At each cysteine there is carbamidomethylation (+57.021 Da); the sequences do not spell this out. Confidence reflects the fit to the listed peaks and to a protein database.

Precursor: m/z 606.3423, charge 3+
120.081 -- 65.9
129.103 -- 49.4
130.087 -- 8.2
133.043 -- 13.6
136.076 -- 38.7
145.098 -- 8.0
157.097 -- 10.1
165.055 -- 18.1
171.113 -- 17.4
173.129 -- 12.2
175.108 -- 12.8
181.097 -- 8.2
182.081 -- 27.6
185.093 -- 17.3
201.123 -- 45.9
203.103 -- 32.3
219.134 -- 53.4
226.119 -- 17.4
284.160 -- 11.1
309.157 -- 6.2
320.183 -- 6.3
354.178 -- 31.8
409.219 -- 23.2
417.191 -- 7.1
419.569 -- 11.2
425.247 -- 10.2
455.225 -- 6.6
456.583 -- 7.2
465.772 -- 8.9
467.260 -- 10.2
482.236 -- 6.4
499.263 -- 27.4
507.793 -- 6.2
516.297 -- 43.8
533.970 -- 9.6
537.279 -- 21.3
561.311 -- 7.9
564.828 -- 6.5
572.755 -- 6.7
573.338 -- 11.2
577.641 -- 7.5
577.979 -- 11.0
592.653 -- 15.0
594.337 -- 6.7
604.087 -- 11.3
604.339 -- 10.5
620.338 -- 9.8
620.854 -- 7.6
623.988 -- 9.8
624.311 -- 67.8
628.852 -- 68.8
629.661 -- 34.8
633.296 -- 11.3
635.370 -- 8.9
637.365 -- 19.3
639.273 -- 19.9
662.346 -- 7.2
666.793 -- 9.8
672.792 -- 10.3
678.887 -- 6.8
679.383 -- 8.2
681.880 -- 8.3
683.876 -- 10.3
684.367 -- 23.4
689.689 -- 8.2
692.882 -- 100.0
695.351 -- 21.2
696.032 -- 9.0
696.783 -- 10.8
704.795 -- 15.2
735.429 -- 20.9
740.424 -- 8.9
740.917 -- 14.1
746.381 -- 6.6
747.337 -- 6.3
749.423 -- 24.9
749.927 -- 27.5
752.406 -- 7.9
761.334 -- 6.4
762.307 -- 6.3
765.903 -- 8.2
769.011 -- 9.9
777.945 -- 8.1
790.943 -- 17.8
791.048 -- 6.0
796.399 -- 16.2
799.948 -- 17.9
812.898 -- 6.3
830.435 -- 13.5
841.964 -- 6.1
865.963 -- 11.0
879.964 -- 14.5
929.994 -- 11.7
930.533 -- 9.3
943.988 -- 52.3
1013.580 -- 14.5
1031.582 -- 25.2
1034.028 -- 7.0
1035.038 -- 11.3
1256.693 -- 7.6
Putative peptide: DTKRKTSITPQQITTV
Confidence: strong, 90%
Next best: none
Modifications: none; Molecular formula: C77H137N23O27; Explained intensity: 35%; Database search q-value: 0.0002; Source protein: Small ribosomal subunit protein mS31 (LOC113501796, A0A7E5WDV3); Precursor neutral mass: 1816.005 Da
Annotation: b12++ at 692.882 | b11++ at 628.852 | y2 at 219.134 | y2-H2O at 201.123 | b9++ at 516.297 | internal PQQ at 354.178 | b13++ isotope at 749.927 | b9 at 1031.582 | b13++ at 749.423 | b12-NH3++ at 684.367 | b14++ at 799.948 | b14-H2O++ at 790.943 | b9-H2O at 1013.580 | b13-NH3++ at 740.917 | b12-H2O++ at 683.876 | internal PQQI at 467.260 | b11-NH3++ at 620.338 | b8 at 930.533 | b8++ at 465.772 | b13-H2O++ at 740.424 | b11 at 1256.693 | internal TPQQ at 455.225 | b10++ at 564.828 | y3 at 320.183 | b15-NH3++ at 841.964

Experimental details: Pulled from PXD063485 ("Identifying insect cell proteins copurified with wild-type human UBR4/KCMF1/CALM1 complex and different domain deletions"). Organism(s): Trichoplusia ni. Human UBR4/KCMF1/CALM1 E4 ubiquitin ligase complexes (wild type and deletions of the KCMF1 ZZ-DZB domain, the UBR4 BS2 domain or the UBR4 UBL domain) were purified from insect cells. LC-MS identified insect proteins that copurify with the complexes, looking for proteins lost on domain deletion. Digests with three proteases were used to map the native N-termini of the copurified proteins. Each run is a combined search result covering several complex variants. Recorded for this sample: strain: High Five cells; material: purified recombinant human UBR4/KCMF1/CALM1 complex with copurified insect proteins; extract: HisTrap affinity and size-exclusion purification. Enzymatic digestion was performed using Asp-N. Instrument: Orbitrap Exploris 480 (fragmentation by HCD).